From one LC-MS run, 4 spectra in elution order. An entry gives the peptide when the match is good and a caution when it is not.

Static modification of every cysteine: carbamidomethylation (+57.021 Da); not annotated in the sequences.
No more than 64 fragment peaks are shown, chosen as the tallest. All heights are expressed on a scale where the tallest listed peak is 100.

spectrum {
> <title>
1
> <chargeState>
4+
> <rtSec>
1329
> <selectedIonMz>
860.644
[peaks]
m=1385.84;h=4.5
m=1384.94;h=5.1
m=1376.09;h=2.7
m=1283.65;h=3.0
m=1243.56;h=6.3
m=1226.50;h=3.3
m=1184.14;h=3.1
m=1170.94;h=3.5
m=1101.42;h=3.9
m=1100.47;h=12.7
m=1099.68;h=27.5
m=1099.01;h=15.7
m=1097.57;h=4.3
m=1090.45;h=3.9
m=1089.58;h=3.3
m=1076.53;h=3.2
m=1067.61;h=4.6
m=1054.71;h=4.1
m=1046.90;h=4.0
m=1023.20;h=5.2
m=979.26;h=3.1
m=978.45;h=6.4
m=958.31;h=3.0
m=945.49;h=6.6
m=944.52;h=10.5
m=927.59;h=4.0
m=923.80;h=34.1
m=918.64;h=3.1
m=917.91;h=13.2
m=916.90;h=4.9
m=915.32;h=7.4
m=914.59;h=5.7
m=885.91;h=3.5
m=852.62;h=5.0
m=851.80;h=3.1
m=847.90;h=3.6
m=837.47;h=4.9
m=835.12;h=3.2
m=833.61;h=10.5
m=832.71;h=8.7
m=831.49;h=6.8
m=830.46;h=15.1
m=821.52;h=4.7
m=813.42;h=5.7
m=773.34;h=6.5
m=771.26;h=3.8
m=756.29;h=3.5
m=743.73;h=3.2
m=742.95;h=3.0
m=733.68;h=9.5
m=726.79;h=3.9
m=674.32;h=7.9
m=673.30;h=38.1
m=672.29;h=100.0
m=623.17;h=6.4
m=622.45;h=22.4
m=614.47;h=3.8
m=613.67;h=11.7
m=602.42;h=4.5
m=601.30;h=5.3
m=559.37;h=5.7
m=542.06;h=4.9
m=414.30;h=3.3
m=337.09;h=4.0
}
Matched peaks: no ion series assigned
Peptide call: no peptide assigned
Neutral mass: 3438.547 Da

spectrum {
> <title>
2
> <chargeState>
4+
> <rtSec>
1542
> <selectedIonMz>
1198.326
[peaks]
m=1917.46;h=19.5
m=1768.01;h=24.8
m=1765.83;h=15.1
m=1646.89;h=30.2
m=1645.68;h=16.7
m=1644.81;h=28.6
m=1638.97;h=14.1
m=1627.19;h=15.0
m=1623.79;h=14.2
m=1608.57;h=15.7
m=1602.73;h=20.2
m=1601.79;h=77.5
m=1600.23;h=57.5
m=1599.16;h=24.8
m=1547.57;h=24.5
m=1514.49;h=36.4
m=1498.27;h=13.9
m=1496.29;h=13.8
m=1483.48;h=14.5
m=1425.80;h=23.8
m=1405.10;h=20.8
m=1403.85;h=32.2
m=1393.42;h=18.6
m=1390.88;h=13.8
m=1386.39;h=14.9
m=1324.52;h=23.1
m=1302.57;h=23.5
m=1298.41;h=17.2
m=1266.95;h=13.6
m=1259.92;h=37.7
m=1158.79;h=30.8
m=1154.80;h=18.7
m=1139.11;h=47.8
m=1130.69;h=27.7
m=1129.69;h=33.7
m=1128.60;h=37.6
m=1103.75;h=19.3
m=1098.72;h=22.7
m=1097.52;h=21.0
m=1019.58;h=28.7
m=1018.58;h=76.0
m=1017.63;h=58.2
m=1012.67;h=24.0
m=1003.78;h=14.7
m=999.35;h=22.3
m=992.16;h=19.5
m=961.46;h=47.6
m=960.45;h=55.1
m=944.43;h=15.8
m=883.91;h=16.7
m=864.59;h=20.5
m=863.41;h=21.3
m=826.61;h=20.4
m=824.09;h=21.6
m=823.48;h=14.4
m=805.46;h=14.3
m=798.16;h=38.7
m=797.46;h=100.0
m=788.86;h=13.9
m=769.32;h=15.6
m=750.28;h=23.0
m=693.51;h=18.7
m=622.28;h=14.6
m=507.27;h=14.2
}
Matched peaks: no ion series assigned
Peptide call: unidentified
Neutral mass: 4789.275 Da

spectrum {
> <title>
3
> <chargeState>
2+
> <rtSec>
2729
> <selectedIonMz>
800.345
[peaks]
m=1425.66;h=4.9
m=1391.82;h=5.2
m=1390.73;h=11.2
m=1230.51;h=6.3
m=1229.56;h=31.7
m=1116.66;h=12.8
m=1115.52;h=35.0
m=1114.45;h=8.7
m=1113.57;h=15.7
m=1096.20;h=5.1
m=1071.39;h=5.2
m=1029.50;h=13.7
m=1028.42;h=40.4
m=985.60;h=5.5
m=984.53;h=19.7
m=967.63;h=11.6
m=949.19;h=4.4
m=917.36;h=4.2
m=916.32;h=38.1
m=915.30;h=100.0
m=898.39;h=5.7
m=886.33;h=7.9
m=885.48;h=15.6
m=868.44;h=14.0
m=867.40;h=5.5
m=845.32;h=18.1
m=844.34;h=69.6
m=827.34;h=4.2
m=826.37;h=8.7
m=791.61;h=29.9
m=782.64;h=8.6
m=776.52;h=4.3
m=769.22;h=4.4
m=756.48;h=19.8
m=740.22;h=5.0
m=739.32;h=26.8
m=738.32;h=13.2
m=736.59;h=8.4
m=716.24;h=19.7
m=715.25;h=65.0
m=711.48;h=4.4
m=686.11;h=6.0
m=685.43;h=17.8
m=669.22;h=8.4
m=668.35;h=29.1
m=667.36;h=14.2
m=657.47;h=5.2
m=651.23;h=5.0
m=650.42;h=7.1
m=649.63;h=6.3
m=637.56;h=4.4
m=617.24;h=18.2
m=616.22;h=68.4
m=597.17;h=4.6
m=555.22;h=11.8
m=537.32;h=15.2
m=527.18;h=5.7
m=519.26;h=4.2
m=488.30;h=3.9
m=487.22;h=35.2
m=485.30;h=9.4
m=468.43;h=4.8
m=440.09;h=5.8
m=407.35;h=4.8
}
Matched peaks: no ion series assigned
Peptide call: no confident match
Neutral mass: 1598.675 Da

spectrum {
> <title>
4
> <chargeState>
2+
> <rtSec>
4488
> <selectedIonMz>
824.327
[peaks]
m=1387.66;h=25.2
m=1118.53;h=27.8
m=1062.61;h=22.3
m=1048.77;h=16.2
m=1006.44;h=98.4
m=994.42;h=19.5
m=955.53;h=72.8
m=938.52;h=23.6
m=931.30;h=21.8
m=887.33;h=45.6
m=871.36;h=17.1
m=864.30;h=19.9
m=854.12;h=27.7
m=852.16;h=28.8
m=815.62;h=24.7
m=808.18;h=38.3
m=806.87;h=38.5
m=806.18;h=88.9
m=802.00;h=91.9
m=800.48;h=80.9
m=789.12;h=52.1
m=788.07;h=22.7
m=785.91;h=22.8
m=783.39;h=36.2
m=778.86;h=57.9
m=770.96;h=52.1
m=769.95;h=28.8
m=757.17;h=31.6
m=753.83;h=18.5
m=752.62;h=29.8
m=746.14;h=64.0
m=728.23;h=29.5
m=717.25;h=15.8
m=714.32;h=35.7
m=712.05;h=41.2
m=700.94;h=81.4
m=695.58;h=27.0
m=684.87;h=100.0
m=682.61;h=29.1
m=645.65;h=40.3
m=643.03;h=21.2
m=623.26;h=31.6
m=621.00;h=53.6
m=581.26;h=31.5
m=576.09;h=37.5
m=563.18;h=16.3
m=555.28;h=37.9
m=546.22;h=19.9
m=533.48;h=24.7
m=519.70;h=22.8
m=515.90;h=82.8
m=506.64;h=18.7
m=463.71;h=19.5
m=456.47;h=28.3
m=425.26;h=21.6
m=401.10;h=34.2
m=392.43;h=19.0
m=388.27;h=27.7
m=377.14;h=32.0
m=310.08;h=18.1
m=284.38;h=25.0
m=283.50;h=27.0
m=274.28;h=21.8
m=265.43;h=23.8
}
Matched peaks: no ion series assigned
Peptide call: unknown
Neutral mass: 1646.639 Da

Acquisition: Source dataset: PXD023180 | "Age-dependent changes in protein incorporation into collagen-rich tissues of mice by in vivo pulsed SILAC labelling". The analysed material came from Mus musculus. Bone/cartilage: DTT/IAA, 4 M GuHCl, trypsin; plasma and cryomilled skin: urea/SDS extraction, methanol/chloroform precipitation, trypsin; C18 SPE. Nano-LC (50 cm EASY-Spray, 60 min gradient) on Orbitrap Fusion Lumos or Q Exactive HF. Recorded for this sample: treatment: pulsed SILAC heavy lysine diet. Enzyme: trypsin. The technique used to fragment the peptides was CID. The fragment scans are low resolution (about ±0.5 m/z).